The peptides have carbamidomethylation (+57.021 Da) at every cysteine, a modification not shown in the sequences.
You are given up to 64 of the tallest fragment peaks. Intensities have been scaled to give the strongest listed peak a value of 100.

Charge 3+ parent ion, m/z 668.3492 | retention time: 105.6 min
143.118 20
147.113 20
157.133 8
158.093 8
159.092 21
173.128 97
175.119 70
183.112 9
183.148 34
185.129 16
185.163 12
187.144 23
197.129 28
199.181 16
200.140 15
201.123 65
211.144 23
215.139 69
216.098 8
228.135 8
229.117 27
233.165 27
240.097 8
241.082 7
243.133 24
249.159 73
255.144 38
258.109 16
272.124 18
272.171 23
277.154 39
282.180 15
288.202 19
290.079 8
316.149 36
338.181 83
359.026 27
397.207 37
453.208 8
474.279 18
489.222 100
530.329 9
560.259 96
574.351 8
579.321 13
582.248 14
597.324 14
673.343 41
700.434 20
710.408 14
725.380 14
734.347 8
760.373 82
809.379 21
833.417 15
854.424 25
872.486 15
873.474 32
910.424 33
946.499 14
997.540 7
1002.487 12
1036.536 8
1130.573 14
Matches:
1. LYPLADSLQELSLAGCPR (prob. 0.99)
PTMs: only the fixed ones | Calculated monoisotopic mass: 2002.0194 Da | Precursor mass error: +3.2 ppm | Backbone bonds with an ion: 10 of 17 | Protein match: Distal membrane-arm assembly complex protein 2 (DMAC2, Q9NW81) | Residues: 169-186 | Organism: Homo sapiens | Precursor neutral mass: 2002.026 Da | Order not shown by the fragments: L1-Y2, P3-D6, L11-L13, G15-C16
Peak labels: 158.093 = y1-NH3, 175.119 = y1, 249.159 = a2, 255.144 = y2-NH3, 272.124 = y5-NH3++, 272.171 = y2, 277.154 = b2, 282.180 = internal PLA, 316.149 = internal DSL, 397.207 = internal PLAD, 489.222 = y4, 560.259 = y5, 597.324 = internal PLADSL, 673.343 = b6, 760.373 = b7, 873.474 = b8, 1002.487 = y9, 1130.573 = b10

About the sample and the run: Sample origin: Homo sapiens. Experimental condition: strain: UM-UC-3; material: cultured cells; genotype: empty vector control; health: urothelial carcinoma; medium: DMEM GlutaMAX with 10% fetal calf serum. For digestion, trypsin was used. Measured on Q Exactive (HCD).